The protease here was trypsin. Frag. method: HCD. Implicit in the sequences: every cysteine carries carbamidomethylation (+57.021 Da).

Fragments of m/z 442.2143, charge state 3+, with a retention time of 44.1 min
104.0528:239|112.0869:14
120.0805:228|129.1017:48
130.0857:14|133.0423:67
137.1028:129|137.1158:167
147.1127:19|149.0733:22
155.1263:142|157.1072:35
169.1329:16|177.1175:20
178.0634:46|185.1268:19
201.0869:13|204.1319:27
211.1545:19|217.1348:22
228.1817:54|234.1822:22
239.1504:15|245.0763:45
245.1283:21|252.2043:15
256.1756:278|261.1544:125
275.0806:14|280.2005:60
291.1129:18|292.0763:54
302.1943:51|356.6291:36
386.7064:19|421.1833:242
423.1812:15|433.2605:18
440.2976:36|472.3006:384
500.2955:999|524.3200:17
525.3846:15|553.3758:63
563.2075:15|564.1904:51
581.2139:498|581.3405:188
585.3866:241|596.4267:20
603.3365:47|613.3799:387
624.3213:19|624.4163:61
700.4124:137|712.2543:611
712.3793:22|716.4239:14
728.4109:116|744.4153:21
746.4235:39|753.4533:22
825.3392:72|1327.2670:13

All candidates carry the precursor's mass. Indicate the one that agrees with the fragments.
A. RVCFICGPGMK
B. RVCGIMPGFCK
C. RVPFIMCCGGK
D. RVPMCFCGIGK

Result: C, RVPFIMCCGGK. For the b and y ions, the match counts are 3 for A, 2 for B, 14 for C and 5 for D.

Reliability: almost certain
Matched peaks: y1 +K 147.1127 | y2 +G 204.1319 | y3 +G 261.1544 | y4 +C 421.1833 | y5 +C 581.2139 | y5 2+ 291.1129 | y6 +M 712.2543 | y6 2+ 356.6291 | y7 +I 825.3392 | b2 +RV 256.1756 | b3 2+ +P 177.1175 | b4 +F 500.2955 | b5 +I 613.3799 | b6 +M 744.4153 | y1-H2O 129.1017 | y1-NH3 130.0857 | y5-NH3 564.1904 | b2-NH3 239.1504 | b2-NH3 2+ 120.0805 | a2 228.1817 | a4 472.3006 | a5 585.3866 | a6 716.4239 | internal-PF 245.1283 | internal-CGG 275.0806 | internal-MC 292.0763 | Imm-M 104.0528 | Imm-R-NH3 112.0869 | Imm-C(cam) 133.0423